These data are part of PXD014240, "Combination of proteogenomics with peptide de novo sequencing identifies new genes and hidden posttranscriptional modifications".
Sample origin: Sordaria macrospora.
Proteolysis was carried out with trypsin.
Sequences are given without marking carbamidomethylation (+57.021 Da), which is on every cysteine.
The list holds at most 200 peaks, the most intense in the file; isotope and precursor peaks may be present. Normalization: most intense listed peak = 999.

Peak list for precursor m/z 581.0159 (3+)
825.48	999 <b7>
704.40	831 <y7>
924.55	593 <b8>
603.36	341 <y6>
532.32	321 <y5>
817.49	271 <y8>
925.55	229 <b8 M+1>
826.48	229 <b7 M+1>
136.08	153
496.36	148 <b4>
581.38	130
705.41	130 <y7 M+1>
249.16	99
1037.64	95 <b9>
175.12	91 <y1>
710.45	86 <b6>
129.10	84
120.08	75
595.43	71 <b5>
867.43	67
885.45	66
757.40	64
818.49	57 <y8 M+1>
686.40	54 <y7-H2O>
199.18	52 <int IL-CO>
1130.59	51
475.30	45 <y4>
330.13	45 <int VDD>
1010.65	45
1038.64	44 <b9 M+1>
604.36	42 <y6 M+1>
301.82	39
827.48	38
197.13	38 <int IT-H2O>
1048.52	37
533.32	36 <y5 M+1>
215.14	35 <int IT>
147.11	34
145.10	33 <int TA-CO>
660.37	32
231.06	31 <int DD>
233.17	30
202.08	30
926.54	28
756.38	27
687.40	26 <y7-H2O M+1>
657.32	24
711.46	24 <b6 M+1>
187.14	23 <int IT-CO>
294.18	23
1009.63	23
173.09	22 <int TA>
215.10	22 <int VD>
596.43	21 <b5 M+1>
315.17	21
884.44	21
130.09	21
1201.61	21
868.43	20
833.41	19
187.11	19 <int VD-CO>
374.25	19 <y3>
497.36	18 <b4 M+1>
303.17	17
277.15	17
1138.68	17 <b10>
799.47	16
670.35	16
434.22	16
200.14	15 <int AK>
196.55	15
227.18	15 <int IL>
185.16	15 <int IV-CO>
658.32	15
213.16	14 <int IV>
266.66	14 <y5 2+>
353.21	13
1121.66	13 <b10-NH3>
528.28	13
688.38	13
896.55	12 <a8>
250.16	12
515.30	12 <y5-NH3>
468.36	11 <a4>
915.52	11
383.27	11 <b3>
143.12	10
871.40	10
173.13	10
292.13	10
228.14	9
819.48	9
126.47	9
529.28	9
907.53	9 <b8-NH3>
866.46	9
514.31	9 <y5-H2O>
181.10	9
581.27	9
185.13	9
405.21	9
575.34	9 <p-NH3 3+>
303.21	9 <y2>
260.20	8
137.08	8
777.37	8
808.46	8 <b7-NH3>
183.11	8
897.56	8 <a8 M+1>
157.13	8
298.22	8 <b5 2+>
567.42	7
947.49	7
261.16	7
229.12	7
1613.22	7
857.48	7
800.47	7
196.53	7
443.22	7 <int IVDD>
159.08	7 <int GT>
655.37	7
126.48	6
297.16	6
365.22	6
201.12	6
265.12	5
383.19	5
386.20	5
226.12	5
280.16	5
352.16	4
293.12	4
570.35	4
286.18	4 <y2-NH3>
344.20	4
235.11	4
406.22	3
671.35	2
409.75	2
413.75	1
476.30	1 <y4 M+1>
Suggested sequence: RILIVDDVITAGTAKR (99%)
Precursor mass error: +0.1 ppm
Explained intensity: 75%
Bonds covered: 13 of 15
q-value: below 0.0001
Order not shown by the fragments: R1-L3